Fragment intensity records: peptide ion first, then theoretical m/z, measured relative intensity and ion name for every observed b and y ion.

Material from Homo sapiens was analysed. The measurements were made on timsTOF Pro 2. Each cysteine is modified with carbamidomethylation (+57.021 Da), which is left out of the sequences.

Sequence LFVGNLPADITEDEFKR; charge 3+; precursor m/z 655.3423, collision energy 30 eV
- 261.160 61% b2
- 579.325 32% y4
- 644.377 46% b6
- 660.825 100% y11++
- 717.367 49% y12++
- 774.389 38% y13++
- 802.899 73% y14++
- 823.394 12% y6
- 852.434 49% y15++
- 924.442 52% y7
- 925.968 46% y16++
- 1223.590 28% y10
- 1320.643 26% y11

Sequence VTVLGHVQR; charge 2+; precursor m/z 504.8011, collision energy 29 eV
- 303.178 58% y2
- 402.246 51% y3
- 413.276 50% b4
- 539.305 43% y4
- 596.326 100% y5
- 706.425 38% b7
- 709.410 31% y6
- 808.479 77% y7
- 834.483 69% b8
- 909.526 35% y8

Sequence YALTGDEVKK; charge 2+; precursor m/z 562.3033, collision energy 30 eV
- 235.108 52% b2
- 275.208 68% y2
- 348.192 54% b3
- 374.276 5% y3
- 449.239 36% b4
- 503.319 30% y4
- 675.367 100% y6
- 776.415 84% y7
- 849.399 35% b8
- 889.499 72% y8
- 960.536 79% y9

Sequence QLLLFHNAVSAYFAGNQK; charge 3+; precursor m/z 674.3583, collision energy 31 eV
- 355.234 36% b3
- 389.214 24% y3
- 433.748 68% b7++
- 449.725 64% y8++
- 469.266 24% b8++
- 517.273 62% y5
- 562.317 77% b10++
- 664.341 100% y6
- 703.844 51% y13++
- 777.378 4% y14++
- 827.405 41% y7
- 833.920 48% y15++
- 890.462 4% y16++
- 898.442 52% y8
- 937.525 18% b8
- 947.005 38% y17++
- 985.474 32% y9
- 1036.594 38% b9
- 1084.542 24% y10
- 1269.622 28% y12
- 1357.726 5% b12

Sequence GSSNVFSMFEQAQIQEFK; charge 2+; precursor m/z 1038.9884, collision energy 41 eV
- 346.136 99% b4
- 423.224 77% y3
- 445.204 55% b5
- 551.282 88% y4
- 592.273 36% b6
- 664.366 100% y5
- 679.305 69% b7
- 792.425 51% y6
- 810.345 42% b8
- 863.462 49% y7
- 957.413 68% b9
- 991.521 35% y8
- 1086.456 50% b10
- 1120.563 33% y9
- 1267.632 43% y10
- 1285.552 52% b12
- 1398.672 71% y11
- 1485.704 45% y12
- 1632.773 58% y13